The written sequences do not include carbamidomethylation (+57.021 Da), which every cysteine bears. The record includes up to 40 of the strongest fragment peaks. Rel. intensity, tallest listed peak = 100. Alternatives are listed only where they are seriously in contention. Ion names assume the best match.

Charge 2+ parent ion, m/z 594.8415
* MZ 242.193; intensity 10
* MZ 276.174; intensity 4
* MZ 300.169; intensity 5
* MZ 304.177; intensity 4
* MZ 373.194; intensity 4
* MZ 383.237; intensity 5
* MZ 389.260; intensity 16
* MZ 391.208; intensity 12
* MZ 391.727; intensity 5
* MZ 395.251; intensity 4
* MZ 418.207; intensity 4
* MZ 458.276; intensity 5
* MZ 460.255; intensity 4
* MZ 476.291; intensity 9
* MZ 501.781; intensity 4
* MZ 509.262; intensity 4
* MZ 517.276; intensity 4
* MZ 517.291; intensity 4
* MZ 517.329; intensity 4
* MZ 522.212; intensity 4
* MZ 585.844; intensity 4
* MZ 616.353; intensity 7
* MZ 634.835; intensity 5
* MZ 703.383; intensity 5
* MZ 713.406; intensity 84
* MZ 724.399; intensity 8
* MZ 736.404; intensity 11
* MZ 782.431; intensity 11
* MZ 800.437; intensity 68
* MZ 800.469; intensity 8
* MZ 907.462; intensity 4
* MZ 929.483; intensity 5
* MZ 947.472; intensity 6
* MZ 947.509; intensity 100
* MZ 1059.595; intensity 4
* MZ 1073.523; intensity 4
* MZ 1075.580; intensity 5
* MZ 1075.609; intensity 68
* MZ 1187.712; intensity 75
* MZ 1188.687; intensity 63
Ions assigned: 947.509 [y9], 713.406 [y7], 800.437 [y8], 1188.687 [precursor], 389.260 [b3], 782.431 [y8-H2O], 242.193 [b2], 476.291 [b4], 616.353 [y6], 929.483 [y9-H2O], 383.237 [internal SPVV], 458.276 [b4-H2O], 1075.580 [y10], 300.169 [y6-NH3^2], 517.276 [y5], 418.207 [y4], 276.174 [internal KF], 585.844 [precursor-H2O^2]
Best hit: IKFSPVVAGDR
Confidence: 0.99
Modified residues: none
Formula: C54H89N15O15
Mass error: +1.8 ppm
Bond coverage: 7 of 10
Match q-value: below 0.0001
Precursor neutral mass: 1187.668 Da
Order not shown by the fragments: A8-R11

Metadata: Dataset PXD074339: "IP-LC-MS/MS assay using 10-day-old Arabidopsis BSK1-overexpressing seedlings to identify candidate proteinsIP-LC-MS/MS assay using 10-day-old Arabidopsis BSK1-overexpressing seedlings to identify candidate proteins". The sample originates from Arabidopsis thaliana. Experimental condition: material: seedlings; time: 10 days; extract: anti-GFP immunoprecipitation. Proteins were digested with trypsin. Instrument used: timsTOF Pro. Fragmentation used: CID.